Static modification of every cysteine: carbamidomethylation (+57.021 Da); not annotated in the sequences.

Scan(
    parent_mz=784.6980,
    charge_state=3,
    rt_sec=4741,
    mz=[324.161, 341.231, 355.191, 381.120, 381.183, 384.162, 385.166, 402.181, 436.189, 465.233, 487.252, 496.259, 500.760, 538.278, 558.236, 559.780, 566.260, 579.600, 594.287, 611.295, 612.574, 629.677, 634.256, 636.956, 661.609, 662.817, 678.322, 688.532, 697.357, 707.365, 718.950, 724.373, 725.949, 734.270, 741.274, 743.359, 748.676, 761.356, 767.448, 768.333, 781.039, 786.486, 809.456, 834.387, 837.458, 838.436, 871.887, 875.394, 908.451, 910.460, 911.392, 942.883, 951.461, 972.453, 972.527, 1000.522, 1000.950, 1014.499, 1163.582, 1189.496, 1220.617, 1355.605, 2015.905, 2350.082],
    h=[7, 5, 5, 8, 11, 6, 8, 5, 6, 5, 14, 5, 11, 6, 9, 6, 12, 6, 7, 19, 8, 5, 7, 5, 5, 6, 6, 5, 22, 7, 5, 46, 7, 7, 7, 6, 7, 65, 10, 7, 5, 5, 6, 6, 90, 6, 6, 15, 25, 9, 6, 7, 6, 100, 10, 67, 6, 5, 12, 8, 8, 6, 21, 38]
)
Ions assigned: y3 +NM[Oxidation]R = 436.189, y6 +PLD = 761.356, y6++ = 381.183, y7 +N = 875.394, y8 +P = 972.453, y10 +GC = 1189.496, b3 +HSV = 324.161, b5 +WT = 611.295, b6 +L = 724.373, b7 +L = 837.458, b8 +Y = 1000.522, b8++ = 500.760, b9 +Y = 1163.582, b10 +G = 1220.617, y6-CH4SO = 697.357, y6-H2O = 743.359, y8-CH4SO = 908.451, y9-NH3++ = 558.236, a7 = 809.456, a8 = 972.527, internal-YGC = 381.120
Likeliest peptide: HSVWTLLYYGCPNPLDNM[Oxidation]R
Reliability: very high, 99%
Modifications: oxidation on M18 | Elemental formula: C105H154N28O30S2 | Monoisotopic mass: 2351.0827 Da | Precursor mass error: -4.5 ppm | Share of listed intensity explained: 63% | Backbone bonds with an ion: 11 of 18 | Protein: Zona pellucida sperm-binding protein 4-like (LOC116065541, A0A8D0A457) | Residues: 373-391 | Precursor neutral mass: 2351.072 Da | Order not shown by the fragments: H1-V3, W4-T5, P14-D16, N17-R19

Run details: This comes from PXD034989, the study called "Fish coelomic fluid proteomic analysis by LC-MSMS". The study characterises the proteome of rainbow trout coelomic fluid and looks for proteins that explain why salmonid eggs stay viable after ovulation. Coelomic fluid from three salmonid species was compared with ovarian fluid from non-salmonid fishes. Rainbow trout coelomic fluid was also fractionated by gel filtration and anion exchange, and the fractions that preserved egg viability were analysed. Proteins were proteolysed with trypsin. Acquisition instrument: timsTOF Pro.